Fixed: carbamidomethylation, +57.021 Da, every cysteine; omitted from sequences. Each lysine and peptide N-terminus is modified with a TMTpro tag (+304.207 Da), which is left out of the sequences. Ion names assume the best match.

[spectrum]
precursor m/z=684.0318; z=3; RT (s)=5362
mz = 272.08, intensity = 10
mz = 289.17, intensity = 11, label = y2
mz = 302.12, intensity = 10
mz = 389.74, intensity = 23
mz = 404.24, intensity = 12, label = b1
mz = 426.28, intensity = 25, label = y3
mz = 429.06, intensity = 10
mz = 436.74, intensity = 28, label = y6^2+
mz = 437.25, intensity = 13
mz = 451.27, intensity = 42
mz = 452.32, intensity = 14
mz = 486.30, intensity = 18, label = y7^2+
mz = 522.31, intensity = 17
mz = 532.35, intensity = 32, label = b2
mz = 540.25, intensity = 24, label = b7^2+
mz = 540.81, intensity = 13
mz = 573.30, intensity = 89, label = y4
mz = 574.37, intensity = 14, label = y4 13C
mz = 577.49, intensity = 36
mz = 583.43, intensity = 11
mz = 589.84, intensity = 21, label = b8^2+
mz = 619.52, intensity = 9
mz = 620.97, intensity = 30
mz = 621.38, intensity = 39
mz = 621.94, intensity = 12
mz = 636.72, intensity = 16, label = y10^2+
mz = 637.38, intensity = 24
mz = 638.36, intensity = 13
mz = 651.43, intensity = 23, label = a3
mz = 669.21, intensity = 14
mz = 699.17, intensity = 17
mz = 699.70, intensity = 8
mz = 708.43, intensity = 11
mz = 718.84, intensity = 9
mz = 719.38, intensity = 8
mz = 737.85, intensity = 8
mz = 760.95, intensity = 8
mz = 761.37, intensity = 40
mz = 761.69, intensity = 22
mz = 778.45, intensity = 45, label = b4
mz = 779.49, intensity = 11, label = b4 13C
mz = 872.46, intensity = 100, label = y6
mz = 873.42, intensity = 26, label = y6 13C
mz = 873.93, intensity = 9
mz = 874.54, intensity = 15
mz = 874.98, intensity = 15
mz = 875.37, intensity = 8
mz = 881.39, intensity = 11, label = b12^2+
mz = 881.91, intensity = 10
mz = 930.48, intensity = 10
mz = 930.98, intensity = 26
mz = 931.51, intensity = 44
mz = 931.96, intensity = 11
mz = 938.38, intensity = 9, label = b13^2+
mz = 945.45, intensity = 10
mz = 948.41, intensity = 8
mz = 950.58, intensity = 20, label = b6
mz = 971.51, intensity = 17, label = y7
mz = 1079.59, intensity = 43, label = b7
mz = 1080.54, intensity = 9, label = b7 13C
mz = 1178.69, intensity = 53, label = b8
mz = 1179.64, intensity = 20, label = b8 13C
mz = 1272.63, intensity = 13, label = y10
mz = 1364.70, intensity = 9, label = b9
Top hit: VQFVGDEVWIFHNR
How sure: 99%
Lower-ranked matches: none in contention
PTMs: only the fixed ones
Monoisotopic mass: 2049.0757 Da
Share of listed intensity explained: 52%
Backbone bonds with an ion: 11 of 13
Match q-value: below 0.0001
From protein: Secreted protein (KY5_0094c, A0A291Q0K8)
Species: Streptomyces formicae
Precursor neutral mass: 2049.074 Da

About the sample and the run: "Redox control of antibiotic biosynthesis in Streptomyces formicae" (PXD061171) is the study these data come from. This one is from Streptomyces formicae. Recorded for this sample: material: whole-cell biomass; medium: SFM agar; time: 5 days growth. Cleaved with trypsin. Fragmentation was carried out by CID, with Orbitrap Eclipse as the instrument. Low-resolution MS/MS; allow 0.5 m/z on fragment masses.